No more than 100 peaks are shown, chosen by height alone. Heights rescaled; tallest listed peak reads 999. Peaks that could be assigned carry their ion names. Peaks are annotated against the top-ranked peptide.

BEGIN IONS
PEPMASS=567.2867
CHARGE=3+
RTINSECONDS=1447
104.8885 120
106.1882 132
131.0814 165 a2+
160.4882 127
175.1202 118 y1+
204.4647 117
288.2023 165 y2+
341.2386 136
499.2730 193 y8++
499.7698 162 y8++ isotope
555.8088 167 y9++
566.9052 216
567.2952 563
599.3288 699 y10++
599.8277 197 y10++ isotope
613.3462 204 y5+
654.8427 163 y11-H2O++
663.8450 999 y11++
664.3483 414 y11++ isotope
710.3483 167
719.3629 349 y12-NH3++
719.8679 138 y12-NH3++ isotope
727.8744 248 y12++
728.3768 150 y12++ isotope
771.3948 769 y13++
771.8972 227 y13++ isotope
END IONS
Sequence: ASSQESINNRPNNLR
Posterior probability: 0.99
Formula: C67H114N26O26; Theoretical neutral mass: 1698.8398 Da; Precursor mass error: -0.9 ppm; Intensity explained: 78%; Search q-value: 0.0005; Precursor neutral mass: 1698.838 Da; Stretches of unproven order: A1-S2, N8-R10, P11-N13

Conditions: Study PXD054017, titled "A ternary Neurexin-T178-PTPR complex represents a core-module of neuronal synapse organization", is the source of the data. Species listed for the study: Mus musculus and Rattus norvegicus. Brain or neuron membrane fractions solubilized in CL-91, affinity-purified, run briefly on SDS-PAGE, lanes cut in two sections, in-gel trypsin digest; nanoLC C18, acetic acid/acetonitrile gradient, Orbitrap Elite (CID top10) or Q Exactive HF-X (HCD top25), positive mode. Experimental condition: genotype: T178B knockdown (shRNA); treatment: affinity purification with anti-PTPRS; method: Q Exactive HF-X, HCD top25. enzyme=trypsin.